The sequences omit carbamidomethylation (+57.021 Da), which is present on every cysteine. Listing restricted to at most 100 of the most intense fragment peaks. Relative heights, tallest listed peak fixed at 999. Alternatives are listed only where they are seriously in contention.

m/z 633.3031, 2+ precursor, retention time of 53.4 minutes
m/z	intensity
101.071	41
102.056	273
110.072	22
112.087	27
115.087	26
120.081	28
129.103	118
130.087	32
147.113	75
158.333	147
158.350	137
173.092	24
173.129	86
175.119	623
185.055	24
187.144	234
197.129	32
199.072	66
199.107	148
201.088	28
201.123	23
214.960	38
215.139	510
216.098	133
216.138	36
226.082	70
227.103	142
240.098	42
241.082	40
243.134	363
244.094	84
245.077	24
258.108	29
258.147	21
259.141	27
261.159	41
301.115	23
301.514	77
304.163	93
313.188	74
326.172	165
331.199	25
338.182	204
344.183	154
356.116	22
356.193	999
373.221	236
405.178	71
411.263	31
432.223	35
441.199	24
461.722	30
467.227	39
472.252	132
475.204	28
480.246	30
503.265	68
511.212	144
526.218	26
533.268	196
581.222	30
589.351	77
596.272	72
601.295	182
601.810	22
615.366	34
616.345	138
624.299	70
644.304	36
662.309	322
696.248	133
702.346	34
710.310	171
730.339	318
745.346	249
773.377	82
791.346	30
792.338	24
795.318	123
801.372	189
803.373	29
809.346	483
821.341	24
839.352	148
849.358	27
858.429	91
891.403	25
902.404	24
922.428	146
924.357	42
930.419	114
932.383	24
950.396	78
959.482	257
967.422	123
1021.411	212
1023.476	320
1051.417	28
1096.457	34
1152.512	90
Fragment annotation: 175.119 y1 +R, 304.163 y2 +E, 432.223 y3 +Q, 533.268 y4 +T, 662.309 y5 +E, 809.346 y6 +M[+15.9949], 405.178 y6(2+), 922.428 y7 +L, 461.722 y7(2+), 1023.476 y8 +T, 1152.512 y9 +E, 243.134 b2 +LE, 344.183 b3 +T, 644.304 y5-H2O, 745.346 y6-CH4SO, 791.346 y6-H2O, 858.429 y7-CH4SO, 959.482 y8-CH4SO, 326.172 b3-H2O, 215.139 a2, 624.299 precursor-H2O(2+), 101.071 immonium Q, 102.056 immonium E, 112.087 immonium R-NH3
Proposed sequence: LETLM[+15.9949]ETQER
Assignment confidence: 0.99
Mods: oxidation on M5 | Calculated mass: 1264.5969 Da | Cleavages seen: 9 of 9 | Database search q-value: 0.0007

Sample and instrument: Recorded for this sample: organism: Gallus gallus; fraction: high-pH fraction 7. Protein digestion was performed with trypsin. Spectra were recorded on Q Exactive using HCD fragmentation.